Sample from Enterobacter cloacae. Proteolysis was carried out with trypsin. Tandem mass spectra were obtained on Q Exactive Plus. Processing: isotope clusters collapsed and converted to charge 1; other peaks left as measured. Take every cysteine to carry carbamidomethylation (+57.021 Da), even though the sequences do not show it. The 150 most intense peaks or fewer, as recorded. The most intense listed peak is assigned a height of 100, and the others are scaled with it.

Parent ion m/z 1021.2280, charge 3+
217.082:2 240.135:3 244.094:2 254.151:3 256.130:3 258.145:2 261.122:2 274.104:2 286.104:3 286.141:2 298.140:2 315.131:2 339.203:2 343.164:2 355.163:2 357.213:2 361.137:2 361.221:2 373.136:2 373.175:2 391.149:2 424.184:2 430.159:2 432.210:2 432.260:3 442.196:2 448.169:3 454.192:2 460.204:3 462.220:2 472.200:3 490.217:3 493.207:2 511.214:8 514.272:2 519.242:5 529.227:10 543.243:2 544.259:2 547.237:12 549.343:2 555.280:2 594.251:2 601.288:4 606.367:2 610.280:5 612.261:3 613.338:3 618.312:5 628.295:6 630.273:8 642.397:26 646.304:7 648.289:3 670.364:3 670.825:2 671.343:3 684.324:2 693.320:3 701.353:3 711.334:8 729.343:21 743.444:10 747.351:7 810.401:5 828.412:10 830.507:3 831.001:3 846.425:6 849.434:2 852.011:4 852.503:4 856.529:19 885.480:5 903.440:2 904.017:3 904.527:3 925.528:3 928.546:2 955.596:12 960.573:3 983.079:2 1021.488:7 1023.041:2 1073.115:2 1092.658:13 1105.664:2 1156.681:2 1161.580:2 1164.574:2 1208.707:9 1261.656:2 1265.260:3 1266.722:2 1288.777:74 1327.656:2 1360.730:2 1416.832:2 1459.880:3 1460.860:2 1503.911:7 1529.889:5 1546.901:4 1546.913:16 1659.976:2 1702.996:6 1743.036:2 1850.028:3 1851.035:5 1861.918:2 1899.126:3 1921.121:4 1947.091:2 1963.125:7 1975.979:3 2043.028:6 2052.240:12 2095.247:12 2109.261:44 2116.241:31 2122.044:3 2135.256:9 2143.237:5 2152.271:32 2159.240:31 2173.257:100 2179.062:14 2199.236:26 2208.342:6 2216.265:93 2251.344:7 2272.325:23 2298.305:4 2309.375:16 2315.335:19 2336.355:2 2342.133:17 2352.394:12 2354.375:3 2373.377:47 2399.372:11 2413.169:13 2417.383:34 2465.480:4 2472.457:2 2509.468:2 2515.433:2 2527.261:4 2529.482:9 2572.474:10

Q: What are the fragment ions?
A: 361.221 -> y3 +SVR; 432.260 -> y4 +A; 642.397 -> y6 +PI; 743.444 -> y7 +T; 856.529 -> y8 +L; 955.596 -> y9 +V; 1092.658 -> y10 +H; 1288.777 -> y12 +PV; 1459.880 -> y13 +K(+43.01); 1546.901 -> y14 +S; 1702.996 -> y16 +GV; 852.011 -> y16(2+); 1850.028 -> y17 +M(+15.99); 925.528 -> y17(2+); 1963.125 -> y18 +L; 2159.240 -> y20 +PV; 2216.265 -> y21 +G; 2315.335 -> y22 +V; 1208.707 -> y23(2+) +T; 2515.433 -> y24 +V; 2572.474 -> y25 +G; 490.217 -> b5; 547.237 -> b6 +G; 646.304 -> b7 +V; 747.351 -> b8 +T; 846.425 -> b9 +V; 903.440 -> b10 +G; 1529.889 -> y14-NH3; 1899.126 -> y18-CH4SO; 2095.247 -> y20-CH4SO; 2152.271 -> y21-CH4SO; 2199.236 -> y21-NH3; 2251.344 -> y22-CH4SO; 2298.305 -> y22-NH3; 2352.394 -> y23-CH4SO; 2399.372 -> y23-NH3; 256.130 -> b3-H2O; 343.164 -> b4-H2O; 472.200 -> b5-H2O; 529.227 -> b6-H2O; 628.295 -> b7-H2O; 729.343 -> b8-H2O; 828.412 -> b9-H2O; 462.220 -> a5; 519.242 -> a6; 618.312 -> a7; 217.082 -> SE internal; 240.135 -> GVT-H2O internal; 254.151 -> VGP internal; 258.145 -> GVT internal; 274.104 -> SEG internal; 286.141 -> EGV internal; 357.213 -> GVTV internal; 361.137 -> SSEG internal; 373.175 -> SEGV internal; 391.149 -> SSSE internal; 514.272 -> PVLM(+15.99)G internal; 613.338 -> PVLM(+15.99)GV internal; 1851.035 -> y17 M+1

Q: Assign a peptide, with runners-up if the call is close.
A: VSSSEGVTVGPVLM(+15.99)GVSK(+43.01)PVHVLTPIASVR - probable